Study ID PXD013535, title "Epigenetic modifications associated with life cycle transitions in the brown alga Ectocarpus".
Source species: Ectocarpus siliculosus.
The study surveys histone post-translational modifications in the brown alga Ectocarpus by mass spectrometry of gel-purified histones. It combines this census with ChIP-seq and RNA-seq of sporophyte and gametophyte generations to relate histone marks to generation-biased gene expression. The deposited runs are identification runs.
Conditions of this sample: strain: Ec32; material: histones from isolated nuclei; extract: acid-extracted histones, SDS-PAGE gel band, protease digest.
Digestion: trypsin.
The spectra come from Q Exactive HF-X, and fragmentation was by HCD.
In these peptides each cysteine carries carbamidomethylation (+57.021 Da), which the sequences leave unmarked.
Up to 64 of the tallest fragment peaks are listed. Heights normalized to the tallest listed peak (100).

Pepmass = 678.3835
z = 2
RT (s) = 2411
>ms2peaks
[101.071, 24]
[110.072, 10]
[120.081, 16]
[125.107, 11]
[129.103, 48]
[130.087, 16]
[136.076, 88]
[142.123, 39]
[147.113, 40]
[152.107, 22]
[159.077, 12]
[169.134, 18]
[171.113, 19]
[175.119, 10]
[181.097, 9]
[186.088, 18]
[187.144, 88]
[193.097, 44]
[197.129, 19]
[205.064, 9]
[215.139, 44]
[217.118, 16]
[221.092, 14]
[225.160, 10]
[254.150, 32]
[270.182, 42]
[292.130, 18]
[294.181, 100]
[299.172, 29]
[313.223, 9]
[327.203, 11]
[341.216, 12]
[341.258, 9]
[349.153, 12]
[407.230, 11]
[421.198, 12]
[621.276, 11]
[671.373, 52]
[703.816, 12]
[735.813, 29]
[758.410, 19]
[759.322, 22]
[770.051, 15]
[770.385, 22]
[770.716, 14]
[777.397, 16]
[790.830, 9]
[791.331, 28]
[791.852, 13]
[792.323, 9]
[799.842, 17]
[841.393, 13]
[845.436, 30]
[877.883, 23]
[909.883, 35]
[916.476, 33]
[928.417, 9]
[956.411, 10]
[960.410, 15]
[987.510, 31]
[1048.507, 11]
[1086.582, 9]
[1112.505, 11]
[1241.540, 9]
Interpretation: LGVVAASSPPAATSK
Reliability: almost certain
Runners-up: nothing close
Molecular formula: C59H102N16O20
Share of listed intensity explained: 26%
Bond coverage: 8 of 14
Order taken from the database: L1-G2, P9-S14
Fragment ions: [(129.103, "y1-18"), (130.087, "y1-17"), (147.113, "y1"), (171.113, "b2"), (217.118, "y2-17"), (270.182, "b3"), (327.203, "internal-GVVA"), (341.216, "internal-VVAA"), (671.373, "y7"), (758.410, "y8"), (845.436, "y9"), (916.476, "y10"), (987.510, "y11"), (1086.582, "y12")]